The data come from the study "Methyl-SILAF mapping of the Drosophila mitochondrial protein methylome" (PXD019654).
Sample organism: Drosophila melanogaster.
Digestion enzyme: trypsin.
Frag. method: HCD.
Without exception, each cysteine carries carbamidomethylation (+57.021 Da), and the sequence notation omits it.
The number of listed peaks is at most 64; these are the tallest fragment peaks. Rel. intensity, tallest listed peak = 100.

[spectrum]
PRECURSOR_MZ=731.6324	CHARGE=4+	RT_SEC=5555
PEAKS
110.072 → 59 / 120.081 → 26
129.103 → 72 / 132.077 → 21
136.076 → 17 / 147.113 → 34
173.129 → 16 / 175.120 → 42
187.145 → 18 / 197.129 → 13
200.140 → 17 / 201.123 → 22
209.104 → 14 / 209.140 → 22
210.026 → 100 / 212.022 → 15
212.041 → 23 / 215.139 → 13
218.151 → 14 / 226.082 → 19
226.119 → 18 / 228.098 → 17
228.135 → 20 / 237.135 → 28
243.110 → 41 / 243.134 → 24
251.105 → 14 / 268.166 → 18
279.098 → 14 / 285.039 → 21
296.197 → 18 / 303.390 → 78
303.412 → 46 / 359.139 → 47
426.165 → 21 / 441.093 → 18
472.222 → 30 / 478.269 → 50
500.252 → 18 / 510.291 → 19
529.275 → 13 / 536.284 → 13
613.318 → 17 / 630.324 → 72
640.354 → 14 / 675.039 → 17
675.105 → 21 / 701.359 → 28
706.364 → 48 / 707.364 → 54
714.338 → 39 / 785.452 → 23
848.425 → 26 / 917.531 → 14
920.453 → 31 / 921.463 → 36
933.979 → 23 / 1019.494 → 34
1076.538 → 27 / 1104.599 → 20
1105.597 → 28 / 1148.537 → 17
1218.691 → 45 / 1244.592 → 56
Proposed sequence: HVIDAHTSPVPAVLEIPSKDHPYDASK
Confidence in the match: 60%
Neutral mass: 2922.500 Da
Fragment annotation: y1 at 147.113, y11 at 1244.592, y17²⁺ at 933.979, b2 at 237.135, b5 at 536.284, b10²⁺ at 529.275, b12²⁺ at 613.318, y1-H2O at 129.103, a2 at 209.140, imm H at 110.072, imm Y at 136.076